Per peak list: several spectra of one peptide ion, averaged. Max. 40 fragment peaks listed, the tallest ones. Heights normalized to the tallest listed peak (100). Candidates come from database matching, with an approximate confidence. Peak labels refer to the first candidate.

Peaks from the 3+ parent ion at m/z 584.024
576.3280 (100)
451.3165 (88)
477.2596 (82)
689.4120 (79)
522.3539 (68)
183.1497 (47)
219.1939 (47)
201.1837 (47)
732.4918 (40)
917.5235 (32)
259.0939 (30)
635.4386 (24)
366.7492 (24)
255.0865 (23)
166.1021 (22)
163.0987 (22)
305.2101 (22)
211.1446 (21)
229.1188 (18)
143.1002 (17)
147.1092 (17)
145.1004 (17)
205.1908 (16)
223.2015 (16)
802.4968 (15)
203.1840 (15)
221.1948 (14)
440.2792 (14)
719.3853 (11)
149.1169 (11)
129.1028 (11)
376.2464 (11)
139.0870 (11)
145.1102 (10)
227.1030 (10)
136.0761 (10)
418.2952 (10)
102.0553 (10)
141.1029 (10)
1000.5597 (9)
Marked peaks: 576.3280: b3 | 451.3165: y1 | 477.2596: b2 | 689.4120: b4 | 522.3539: y2 | 183.1497: int(PL-CO) | 732.4918: y4 | 917.5235: b6 | 635.4386: y3 | 366.7492: y4²⁺ | 305.2101: tag ion | 211.1446: int(PL) | 229.1188: int(LD) | 802.4968: b5 | 1000.5597: b7-H2O
Matches:
1. [+304.2054]-GDVILDTPLAK[+304.2054]: 99%
Modified residues: an iTRAQ 8-plex tag on the N-terminus and an iTRAQ 8-plex tag on K11
Formula: C65[13C]14H136N18[15N]2O23
Bond coverage: 9 of 10
Protein match: Porphobilinogen deaminase (hemC, P06983)

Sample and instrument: The analysed material came from Escherichia coli. Fragmented by HCD.